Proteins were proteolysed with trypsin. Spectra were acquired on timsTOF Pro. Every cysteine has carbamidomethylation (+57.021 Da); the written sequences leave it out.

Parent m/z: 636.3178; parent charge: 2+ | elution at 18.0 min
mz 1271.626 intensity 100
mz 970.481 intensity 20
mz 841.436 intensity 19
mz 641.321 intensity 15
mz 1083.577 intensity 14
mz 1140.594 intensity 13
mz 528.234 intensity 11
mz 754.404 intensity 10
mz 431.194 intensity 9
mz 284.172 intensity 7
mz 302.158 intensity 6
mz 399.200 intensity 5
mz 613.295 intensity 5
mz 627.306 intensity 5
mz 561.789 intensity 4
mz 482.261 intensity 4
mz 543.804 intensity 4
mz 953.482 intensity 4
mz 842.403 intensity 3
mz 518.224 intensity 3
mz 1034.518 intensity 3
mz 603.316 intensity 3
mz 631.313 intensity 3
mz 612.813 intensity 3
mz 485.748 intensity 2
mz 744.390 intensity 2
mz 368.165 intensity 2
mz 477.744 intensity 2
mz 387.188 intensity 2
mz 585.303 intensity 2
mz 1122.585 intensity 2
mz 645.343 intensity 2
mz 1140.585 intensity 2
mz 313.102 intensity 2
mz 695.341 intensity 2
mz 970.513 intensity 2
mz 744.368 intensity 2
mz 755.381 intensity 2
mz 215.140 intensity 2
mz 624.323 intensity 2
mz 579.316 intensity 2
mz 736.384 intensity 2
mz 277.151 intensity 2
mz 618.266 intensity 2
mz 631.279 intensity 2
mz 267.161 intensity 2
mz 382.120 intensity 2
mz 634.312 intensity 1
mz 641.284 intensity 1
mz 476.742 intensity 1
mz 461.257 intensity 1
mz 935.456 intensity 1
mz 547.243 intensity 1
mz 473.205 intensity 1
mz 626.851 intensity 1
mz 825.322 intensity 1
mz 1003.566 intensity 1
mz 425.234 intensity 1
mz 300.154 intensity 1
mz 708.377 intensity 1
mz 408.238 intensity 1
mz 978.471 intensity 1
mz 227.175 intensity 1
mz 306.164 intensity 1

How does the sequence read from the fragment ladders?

Precursor record: m/z 636.3178 | charge 2+ | neutral mass 1270.621 Da.

Reading the y ions from the C-terminus, with water plus a proton (19.018) as the start:
y2 284.172: +265.154 = possibly H + K
y3 399.200: +115.028 = D
y4 528.234: +129.034 = E
y5 641.321: +113.087 = L/I
y6 754.404: +113.083 = L/I
y7 841.436: +87.032 = S
y8 970.481: +129.045 = E
y9 1083.577: +113.096 = L/I
y10 1140.594: +57.017 = G
From the end of the y ladder to the whole peptide (MH+): 131.03 = M

Take a proton (1.007) as the start and read the b series from the N-terminus:
b? 302.158: +301.151 = an unassigned stretch
b? 431.194: +129.036 = E
b? 518.224: +87.030 = S
b? 631.313: +113.089 = L/I
b? 744.390: +113.077 = L/I

Reading, N- to C-terminus: MGLESLLED<gap 265.154> (unresolved stretches are given as masses). Any L could be I.

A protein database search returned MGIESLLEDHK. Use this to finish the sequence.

The gap of 265.154 is HK, calculated 265.154.
Its calculated mass is 1270.623 Da, and the precursor gives 1270.621.

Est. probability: 99%
Peak annotations: 1271.626 -> p+, 970.481 -> y8+, 841.436 -> y7+, 641.321 -> y5+, 1083.577 -> y9+, 1140.594 -> y10+, 528.234 -> y4+, 754.404 -> y6+, 431.194 -> b4+, 284.172 -> y2+, 302.158 -> b3+, 399.200 -> y3+, 613.295 -> b6-H2O+, 627.306 -> p-H2O++, 561.789 -> y10-H2O++, 518.224 -> b5+, 603.316 -> a6+, 631.313 -> b6+, 485.748 -> y8++, 744.390 -> b7+, 387.188 -> int GIES, 1122.585 -> y10-H2O+, 476.742 -> y8-H2O++, 300.154 -> int GIE, 227.175 -> int LL